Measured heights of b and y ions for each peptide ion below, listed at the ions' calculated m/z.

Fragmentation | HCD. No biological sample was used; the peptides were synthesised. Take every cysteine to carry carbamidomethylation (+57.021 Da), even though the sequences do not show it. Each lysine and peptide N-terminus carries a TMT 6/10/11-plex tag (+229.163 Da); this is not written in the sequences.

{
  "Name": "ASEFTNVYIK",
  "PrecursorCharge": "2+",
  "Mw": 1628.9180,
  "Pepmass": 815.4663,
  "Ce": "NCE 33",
  "ms2": [[301.2073,46,"b1"],[376.2757,100,"y1"],[388.2393,23,"b2"],[489.3598,38,"y2"],[517.2819,47,"b3"],[652.4232,41,"y3"],[664.3503,20,"b4"],[665.3662,17,"y9++"],[751.4915,11,"y4"],[765.3980,16,"b5"],[865.5345,9,"y5"],[879.4410,30,"b6"],[966.5822,9,"y6"],[978.5094,25,"b7"],[1113.6505,5,"y7"],[1141.5728,12,"b8"],[1254.6567,5,"b9"],[1329.7252,2,"y9"]]
}

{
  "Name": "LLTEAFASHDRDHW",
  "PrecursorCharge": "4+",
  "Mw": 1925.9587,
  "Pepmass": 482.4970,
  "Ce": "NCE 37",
  "ms2": [[205.0972,9,"y1"],[307.1457,2,"y4++"],[341.8179,2,"y8+++"],[342.1561,13,"y2"],[343.2543,100,"b1"],[390.8407,3,"y9+++"],[433.1886,17,"y6++"],[456.3383,91,"b2"],[457.1830,2,"y3"],[476.7047,26,"y7++"],[512.2232,44,"y8++"],[557.3860,45,"b3"],[585.7574,31,"y9++"],[613.2841,14,"y4"],[621.2759,21,"y10++"],[685.7972,6,"y11++"],[686.4286,54,"b4"],[728.3110,17,"y5"],[757.4657,17,"b5"],[865.3700,10,"y6"],[952.4020,13,"y7"],[1023.4391,9,"y8"]]
}

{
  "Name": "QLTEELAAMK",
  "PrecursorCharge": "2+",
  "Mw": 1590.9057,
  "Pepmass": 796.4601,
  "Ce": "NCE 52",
  "ms2": [[358.2288,100,"b1"],[376.2757,22,"y1"],[471.3128,26,"b2"],[507.3162,7,"y2"],[572.3605,14,"b3"],[578.3533,4,"y3"],[649.3904,3,"y4"],[701.4031,14,"b4"],[830.4457,13,"b5"],[943.5298,3,"b6"],[1014.5669,1,"b7"]]
}

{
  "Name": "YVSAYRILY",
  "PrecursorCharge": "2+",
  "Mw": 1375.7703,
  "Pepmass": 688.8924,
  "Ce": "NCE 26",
  "ms2": [[182.0812,5,"y1"],[295.1652,16,"y2"],[393.2336,30,"b1"],[485.2714,47,"b6++"],[492.3019,26,"b2"],[541.8134,22,"b7++"],[579.3340,9,"b3"],[598.3555,100,"b8++"],[650.3711,26,"b4"],[727.4138,6,"y5"],[798.4509,8,"y6"],[813.4344,10,"b5"],[885.4828,34,"y7"],[984.5513,43,"y8"]]
}

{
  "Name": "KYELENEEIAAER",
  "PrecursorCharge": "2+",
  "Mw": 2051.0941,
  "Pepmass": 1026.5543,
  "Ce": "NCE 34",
  "ms2": [[175.1190,77,"y1"],[304.1616,7,"y2"],[375.1987,10,"y3"],[446.2358,18,"y4"],[559.3198,45,"y5"],[587.4281,53,"b1"],[618.3555,8,"b6++"],[682.8768,24,"b7++"],[688.3624,31,"y6"],[747.3980,100,"b8++"],[750.4915,17,"b2"],[803.9401,43,"b9++"],[817.4050,5,"y7"],[839.4586,48,"b10++"],[874.9772,16,"b11++"],[879.5340,33,"b3"],[931.4479,34,"y8"],[939.4985,21,"b12++"],[992.6181,12,"b4"],[1060.4906,11,"y9"],[1121.6606,17,"b5"],[1173.5746,19,"y10"],[1235.7036,7,"b6"],[1302.6172,8,"y11"],[1364.7462,11,"b7"],[1465.6805,22,"y12"],[1493.7888,11,"b8"],[1606.8728,3,"b9"],[1877.9896,6,"b12"]]
}

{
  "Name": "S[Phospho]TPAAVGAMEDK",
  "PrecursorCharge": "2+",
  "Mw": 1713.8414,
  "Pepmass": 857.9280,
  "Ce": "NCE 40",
  "ms2": [[376.2757,100,"y1"],[397.1686,19,"b1"],[491.3027,21,"y2"],[498.2162,3,"b2"],[620.3453,14,"y3"],[666.3062,5,"b4"],[737.3433,3,"b5"],[751.3857,14,"y4"],[822.4229,9,"y5"],[836.4117,2,"b6"],[879.4443,31,"y6"],[978.5128,14,"y7"],[1049.5498,7,"y8"],[1120.5870,3,"y9"],[1217.6398,14,"y10"],[1318.6874,2,"y11"]]
}